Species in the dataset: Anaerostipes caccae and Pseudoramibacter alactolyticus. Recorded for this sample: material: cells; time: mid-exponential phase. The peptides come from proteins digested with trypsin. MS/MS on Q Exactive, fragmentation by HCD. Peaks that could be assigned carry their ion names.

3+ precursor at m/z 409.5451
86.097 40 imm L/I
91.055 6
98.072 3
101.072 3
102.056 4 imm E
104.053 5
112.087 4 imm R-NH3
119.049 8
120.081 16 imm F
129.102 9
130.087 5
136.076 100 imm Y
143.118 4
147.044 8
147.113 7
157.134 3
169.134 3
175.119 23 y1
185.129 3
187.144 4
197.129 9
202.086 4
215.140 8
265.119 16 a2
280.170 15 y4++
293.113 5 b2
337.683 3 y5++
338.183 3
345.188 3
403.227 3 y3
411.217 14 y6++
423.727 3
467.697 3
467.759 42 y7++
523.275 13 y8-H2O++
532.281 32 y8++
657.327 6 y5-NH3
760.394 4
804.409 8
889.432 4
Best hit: YEIFDRIDR
Reliability: very strong, 99%
Chemical formula: C55H83N15O17
Bonds covered: 7 of 8
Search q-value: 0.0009
Precursor neutral mass: 1225.613 Da
Residues the ladder does not order: I7-D8